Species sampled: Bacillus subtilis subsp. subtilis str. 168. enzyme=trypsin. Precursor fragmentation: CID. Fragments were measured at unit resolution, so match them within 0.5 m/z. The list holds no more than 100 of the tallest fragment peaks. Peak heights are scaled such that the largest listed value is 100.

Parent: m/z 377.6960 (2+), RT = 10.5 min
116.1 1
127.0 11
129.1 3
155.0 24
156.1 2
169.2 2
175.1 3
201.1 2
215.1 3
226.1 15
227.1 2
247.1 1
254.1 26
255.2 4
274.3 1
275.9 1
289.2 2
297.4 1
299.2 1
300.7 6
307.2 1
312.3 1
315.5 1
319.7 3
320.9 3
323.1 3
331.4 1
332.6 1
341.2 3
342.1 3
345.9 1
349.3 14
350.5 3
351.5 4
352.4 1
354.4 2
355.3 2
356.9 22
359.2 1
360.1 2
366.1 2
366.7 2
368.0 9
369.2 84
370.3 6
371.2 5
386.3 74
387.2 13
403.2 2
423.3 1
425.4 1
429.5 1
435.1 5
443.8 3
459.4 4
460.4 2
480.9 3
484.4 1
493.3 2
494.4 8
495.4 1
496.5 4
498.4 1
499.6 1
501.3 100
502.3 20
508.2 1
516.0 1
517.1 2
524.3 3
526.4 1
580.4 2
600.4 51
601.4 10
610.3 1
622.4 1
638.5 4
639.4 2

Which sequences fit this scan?
1. GPVDPNR | 0.99

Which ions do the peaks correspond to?
ion	m/z
a2	127.0
b2	155.0
y1	175.1
a3	226.1
b3	254.1
y5^2	300.7
a4	341.2
y6^2	349.3
y3	386.3
y3 isotope	387.2
y4	501.3
y4 isotope	502.3
b6	580.4
y5	600.4
y5 isotope	601.4

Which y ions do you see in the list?
y1, y3, y4, y5 and y6.

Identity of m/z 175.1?
m/z 175.1 is assigned as y1, that is, the last residue (R), charge 1+.